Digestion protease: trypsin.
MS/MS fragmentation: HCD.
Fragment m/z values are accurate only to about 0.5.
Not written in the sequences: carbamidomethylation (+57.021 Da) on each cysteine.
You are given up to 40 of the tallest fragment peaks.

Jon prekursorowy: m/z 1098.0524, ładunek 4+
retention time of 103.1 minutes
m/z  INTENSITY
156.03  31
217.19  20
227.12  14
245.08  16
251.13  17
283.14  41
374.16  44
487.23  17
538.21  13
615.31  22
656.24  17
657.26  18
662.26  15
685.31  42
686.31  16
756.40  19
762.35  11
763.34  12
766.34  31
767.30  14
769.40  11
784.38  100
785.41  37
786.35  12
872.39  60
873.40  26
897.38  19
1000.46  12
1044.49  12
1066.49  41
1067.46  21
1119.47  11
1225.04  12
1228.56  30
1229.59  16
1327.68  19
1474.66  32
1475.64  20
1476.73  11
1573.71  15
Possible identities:
1) LHTDAFVPGQPFELQFLVLENEYQVFVNNKPICQFAH, very strong, 99%
Formula: C205H298N50O56S
Explained intensity: 76%
Specificity: one end was not made by the enzyme
Order taken from the database: L1-H2, T3-A5, P8-Q10, P11-F12, E13-L17, V18-L19, E20-Q24, P31-I32, C33-Q34
Assignments:
  156.03 y1
  227.12 y2
  374.16 y3
  662.26 y5
  872.39 y7
  1000.46 y8
  1228.56 y10
  1327.68 y11
  1474.66 y12
  1573.71 y13
  1119.47 y18 2+
  1225.04 y20 2+
  251.13 b2
  538.21 b5
  685.31 b6
  784.38 b7
  1066.49 b10
  656.24 b12 2+
  766.34 b7-H2O
  657.26 a6
  756.40 a7
  686.31 b6 iso1
  767.30 b7-H2O iso1
  785.41 b7 iso1
  873.40 y7 iso1
  1067.46 b10 iso1
  1229.59 y10 iso1